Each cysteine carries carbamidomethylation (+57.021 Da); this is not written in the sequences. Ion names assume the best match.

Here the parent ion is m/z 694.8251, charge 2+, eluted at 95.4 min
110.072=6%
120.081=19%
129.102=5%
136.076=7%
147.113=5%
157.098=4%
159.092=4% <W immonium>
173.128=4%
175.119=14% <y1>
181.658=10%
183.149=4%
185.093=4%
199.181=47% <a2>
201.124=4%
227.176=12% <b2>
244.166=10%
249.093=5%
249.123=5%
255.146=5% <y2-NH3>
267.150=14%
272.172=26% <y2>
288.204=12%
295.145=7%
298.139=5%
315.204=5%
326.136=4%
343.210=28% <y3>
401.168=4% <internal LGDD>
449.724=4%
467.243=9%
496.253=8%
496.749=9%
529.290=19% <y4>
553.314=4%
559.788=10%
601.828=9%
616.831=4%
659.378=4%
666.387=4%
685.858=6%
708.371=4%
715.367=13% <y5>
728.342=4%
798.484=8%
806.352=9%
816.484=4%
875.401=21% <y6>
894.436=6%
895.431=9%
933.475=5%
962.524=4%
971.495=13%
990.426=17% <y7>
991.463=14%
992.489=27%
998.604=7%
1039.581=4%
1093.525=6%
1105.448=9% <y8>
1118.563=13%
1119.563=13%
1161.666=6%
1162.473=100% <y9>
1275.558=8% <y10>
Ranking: {"LLGDDCWWAPR": 0.99}
Modifications: only the fixed ones | Formula: C63H89N17O17S | Calculated mass: 1387.6343 Da | Matched intensity: 47% | Backbone bonds with an ion: 10 of 10 | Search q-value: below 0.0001 | Species: Mycobacterium tuberculosis | Measured neutral mass: 1387.636 Da | Order taken from the database: none

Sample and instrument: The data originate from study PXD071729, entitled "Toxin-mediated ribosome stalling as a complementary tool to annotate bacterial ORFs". The material is from Mycobacterium tuberculosis H37Rv. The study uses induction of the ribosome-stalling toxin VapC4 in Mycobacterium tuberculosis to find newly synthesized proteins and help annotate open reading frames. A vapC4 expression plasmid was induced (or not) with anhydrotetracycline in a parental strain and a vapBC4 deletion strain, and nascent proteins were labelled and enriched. Protease used: trypsin. Data were collected on Orbitrap Eclipse.